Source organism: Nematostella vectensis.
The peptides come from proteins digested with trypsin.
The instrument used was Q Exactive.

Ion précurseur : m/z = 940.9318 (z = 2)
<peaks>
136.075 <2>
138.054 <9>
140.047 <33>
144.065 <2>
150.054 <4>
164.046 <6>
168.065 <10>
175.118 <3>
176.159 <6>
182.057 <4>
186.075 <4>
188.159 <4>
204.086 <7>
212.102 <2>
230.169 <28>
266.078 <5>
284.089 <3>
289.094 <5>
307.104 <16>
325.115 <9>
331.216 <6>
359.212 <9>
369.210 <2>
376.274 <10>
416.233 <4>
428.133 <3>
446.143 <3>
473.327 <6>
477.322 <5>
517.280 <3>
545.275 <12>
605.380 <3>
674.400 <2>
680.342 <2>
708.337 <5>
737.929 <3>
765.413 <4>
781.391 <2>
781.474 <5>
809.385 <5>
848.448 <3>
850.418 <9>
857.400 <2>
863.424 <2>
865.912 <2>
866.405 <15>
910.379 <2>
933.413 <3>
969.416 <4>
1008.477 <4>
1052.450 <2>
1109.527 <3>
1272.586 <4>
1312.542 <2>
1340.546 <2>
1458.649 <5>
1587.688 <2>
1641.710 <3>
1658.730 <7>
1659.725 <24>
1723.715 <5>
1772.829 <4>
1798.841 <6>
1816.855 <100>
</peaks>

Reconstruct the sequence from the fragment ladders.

The precursor appears at m/z 940.9318 with charge 2+; its neutral mass is 1879.849 Da.

y series, C-terminal end first, starting from the mass of water plus a proton (19.018):
y1 376.274: +357.256 = K(+229.16)
y2 477.322: +101.048 = T
y3 605.380: +128.058 = Q
y4 765.413: +160.033 = C(+57.02)
Remaining mass between the last y ion and MH+: 1115.44 = a gap that this step does not resolve

For the b series, read from the N-terminus and start from a proton (1.007):
b1 359.212: +358.205 = E with the terminal +229.16
b2 416.233: +57.021 = G
b3 545.275: +129.042 = E
b4 708.337: +163.062 = Y
b5 809.385: +101.048 = T
b6 969.416: +160.031 = C(+57.02)

Given the precursor mass, the b ion at 969.416 and the y ion at 765.413 break bonds that are 147.03 apart: M(+15.99)

Assigned peptide (+229.16)-EGEYTC(+57.02)M(+15.99)C(+57.02)QTK(+229.16), theoretical mass 1879.852 Da.

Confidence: 0.99
Matched peaks:
136.075 → Y immonium
230.169 → intact tag
331.216 → a(1)
359.212 → b(1)
376.274 → y(1)
416.233 → b(2)
477.322 → y(2)
517.280 → a(3)
545.275 → b(3)
605.380 → y(3)
680.342 → a(4)
708.337 → b(4)
765.413 → y(4)
781.391 → a(5)
809.385 → b(5)
848.448 → y(5)-64
969.416 → b(6)
1008.477 → y(6)-64
1052.450 → b(7)-64
1109.527 → y(7)-64
1272.586 → y(8)-64
1340.546 → b(9)-64
1458.649 → y(10)-64